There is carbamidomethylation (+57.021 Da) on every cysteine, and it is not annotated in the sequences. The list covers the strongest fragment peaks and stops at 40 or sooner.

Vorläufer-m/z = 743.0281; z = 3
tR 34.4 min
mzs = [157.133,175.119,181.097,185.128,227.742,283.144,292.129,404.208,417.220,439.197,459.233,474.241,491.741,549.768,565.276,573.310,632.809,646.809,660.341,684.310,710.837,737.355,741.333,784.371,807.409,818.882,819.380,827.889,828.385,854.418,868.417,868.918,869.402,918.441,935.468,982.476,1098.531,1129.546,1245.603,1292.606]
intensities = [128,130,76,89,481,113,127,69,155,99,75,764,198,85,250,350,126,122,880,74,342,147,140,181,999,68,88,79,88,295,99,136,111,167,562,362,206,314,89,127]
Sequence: LACTHTGIQFYQFSVGNQR
Match probability: 99%
Mods: only the fixed ones
Calculated monoisotopic mass: 2226.0640 Da
Intensity explained: 90%
Bonds covered: 13 of 18
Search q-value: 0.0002
Stretches of unproven order: L1-A2, C3-T6, N17-Q18
Identified fragments:
- 175.119: y1
- 417.220: y3
- 474.241: y4
- 573.310: y5
- 660.341: y6
- 807.409: y7
- 404.208: y7++
- 935.468: y8
- 1098.531: y9
- 549.768: y9++
- 1245.603: y10
- 185.128: b2
- 684.310: b6
- 741.333: b7
- 854.418: b8
- 982.476: b9
- 491.741: b9++
- 1129.546: b10
- 565.276: b10++
- 1292.606: b11
- 646.809: b11++
- 710.837: b12++
- 784.371: b13++
- 827.889: b14++
- 918.441: y8-NH3
- 459.233: y8-H2O++
- 818.882: b14-H2O++
- 819.380: b14-NH3++
- 868.417: b15-H2O++
- 157.133: a2
- 737.355: p-NH3+++
- 292.129: internal YQ
- 439.197: internal QFY
- 828.385: b14++ M+1
- 868.918: b15-H2O++ M+1

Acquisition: Proteolysis was carried out with trypsin. MS/MS fragmentation: HCD.